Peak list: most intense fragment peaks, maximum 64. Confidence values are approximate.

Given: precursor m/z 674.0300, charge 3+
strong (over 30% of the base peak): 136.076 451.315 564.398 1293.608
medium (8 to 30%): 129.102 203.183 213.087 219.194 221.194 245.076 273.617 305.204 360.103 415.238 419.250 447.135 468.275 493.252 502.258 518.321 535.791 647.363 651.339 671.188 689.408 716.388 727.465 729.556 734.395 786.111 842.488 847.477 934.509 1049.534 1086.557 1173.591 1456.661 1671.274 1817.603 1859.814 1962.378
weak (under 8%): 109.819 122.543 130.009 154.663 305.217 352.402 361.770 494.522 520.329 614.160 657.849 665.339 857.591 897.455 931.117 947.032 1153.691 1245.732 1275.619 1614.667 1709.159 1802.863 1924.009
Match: (itraq8)-NVESLSDEDYLK(itraq8)
ID confidence: secure, 99%
Theoretical neutral mass: 2019.0622 Da | Bonds covered: 11 of 11
Peaks accounted for:
451.315: y1
564.398: y2
1293.608: b9
136.076: Imm-Y
847.477: b5
727.465: y3
734.395: b4
842.488: y4
647.363: b3
716.388: b4-H2O
1049.534: b7
934.509: b6
360.103: internal DED
1086.557: y6
1456.661: b10
245.076: internal DE
419.250: b1
1173.591: y7
447.135: internal SDED
518.321: b2

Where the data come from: This one is from Phaeodactylum tricornutum. Sample conditions: material: cells; fraction: fraction 4. Instrument: LTQ Orbitrap Velos.